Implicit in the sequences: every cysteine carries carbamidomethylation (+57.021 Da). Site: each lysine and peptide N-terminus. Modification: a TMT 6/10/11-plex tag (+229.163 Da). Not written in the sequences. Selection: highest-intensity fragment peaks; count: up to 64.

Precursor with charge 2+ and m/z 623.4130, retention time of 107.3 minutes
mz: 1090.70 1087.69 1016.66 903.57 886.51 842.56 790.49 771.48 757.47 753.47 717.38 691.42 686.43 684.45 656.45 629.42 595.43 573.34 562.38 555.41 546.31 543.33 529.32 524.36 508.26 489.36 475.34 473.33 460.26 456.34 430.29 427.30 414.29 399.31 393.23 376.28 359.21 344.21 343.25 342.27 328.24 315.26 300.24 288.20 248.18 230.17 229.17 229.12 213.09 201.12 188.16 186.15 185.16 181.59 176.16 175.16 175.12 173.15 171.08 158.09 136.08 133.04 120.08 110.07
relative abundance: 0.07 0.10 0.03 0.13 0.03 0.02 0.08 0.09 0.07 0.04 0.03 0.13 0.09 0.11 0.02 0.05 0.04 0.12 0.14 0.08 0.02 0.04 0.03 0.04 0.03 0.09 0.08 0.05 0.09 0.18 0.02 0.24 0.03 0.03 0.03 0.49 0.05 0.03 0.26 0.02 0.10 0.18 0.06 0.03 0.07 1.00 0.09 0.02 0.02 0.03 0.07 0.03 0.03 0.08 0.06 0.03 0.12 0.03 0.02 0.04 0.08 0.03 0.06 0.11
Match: ILVESVK, very high, 99%
PTMs: only the fixed ones
Molecular formula: C52[13C]8H106N10[15N]2O15
Calculated monoisotopic mass: 1244.8110 Da
Mass error: +0.4 ppm
Share of listed intensity explained: 52%
Backbone bonds with an ion: 6 of 6
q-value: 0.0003
Measured neutral mass: 1244.811 Da
Order not fixed by the main ion series: none
Explained peaks: y1 (376.28), y2 (475.34), y3 (562.38), y4 (691.42), y5 (790.49), y6 (903.57), b1 (343.25), b2 (456.34), b3 (555.41), b4 (684.45), b5 (771.48), b5-H2O (753.47), a1 (315.26), a4 (656.45), whole tag (230.17)

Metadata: In terms of species, the sample is from Sus scrofa domesticus. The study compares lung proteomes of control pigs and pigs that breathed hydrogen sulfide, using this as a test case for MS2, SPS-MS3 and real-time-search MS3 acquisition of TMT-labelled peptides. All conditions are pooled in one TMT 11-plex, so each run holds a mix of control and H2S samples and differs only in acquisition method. Sample conditions: material: lung tissue; tmt mix: control and hydrogen sulfide inhalation lung samples; fraction: fraction 4. Proteolysis was carried out with trypsin. Instrument and fragmentation method: Orbitrap Fusion Lumos, HCD.